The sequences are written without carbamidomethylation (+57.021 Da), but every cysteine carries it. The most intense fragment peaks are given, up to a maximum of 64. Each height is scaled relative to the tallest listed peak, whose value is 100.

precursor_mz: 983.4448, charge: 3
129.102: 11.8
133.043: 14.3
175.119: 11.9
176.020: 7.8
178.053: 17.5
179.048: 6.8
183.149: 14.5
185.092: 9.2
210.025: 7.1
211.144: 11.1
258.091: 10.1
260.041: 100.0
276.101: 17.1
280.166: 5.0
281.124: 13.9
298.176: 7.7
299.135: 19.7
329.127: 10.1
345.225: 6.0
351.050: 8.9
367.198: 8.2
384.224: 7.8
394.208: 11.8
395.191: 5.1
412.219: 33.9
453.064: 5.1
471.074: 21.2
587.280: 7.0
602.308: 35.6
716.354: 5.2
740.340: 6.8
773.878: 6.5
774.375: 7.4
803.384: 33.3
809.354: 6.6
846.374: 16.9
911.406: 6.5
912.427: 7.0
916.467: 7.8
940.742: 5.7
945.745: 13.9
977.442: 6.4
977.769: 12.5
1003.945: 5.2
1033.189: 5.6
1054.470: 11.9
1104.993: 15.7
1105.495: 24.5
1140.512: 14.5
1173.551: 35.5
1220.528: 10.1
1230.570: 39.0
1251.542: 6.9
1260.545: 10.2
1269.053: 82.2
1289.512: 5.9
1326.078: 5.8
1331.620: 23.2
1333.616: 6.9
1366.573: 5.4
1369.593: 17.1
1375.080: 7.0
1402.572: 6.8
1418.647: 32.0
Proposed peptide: LPSNPCATTNACDKSTGPCISNPCGLR
Certainty: 0.99
Modifications: only the fixed ones | Molecular formula: C117H194N38O43S4 | Intensity explained: 71% | From protein: Keratin, type I cuticular Ha3-I (KRT33A, O76009) | Position in protein: 367-393 | Order not fixed by the main ion series: N10-A11, C12-D13, P18-C19, P23-C24, G25-L26
Annotation: 133.043 immonium C(cam) | 175.119 y1 | 183.149 a2 | 185.092 internal-PS | 211.144 b2 | 258.091 internal-PC | 280.166 b3-H2O | 281.124 internal-PSN-H2O | 298.176 b3 | 299.135 internal-PSN | 329.127 internal-PCA | 345.225 y3 | 384.224 a4 | 394.208 b4-H2O | 395.191 b4-NH3 | 412.219 b4 | 587.280 y10(2+) | 602.308 y5 | 716.354 y6 | 740.340 b7 | 773.878 y14(2+) | 774.375 y14(2+) 13C | 803.384 y7 | 809.354 b15(2+) | 911.406 y16(2+) | 916.467 y8 | 945.745 y26(3+) | 977.442 prec-H2O(3+) | 977.769 prec-NH3(3+) | 1003.945 y18(2+) | 1054.470 y19(2+) | 1104.993 y20(2+) | 1105.495 y20(2+) 13C | 1140.512 y21(2+) | 1173.551 y10 | 1220.528 y22(2+) | 1230.570 y11 | 1260.545 y23-NH3(2+) | 1269.053 y23(2+) | 1326.078 y24(2+) | 1331.620 y12 | 1369.593 y25(2+) | 1402.572 b13 | 1418.647 y13

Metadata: The sample is from Homo sapiens. Recorded for this sample: material: laser-microdissected glomeruli from FFPE kidney allograft biopsy. Protease: trypsin. What were the spectra measured on? Orbitrap Fusion Lumos.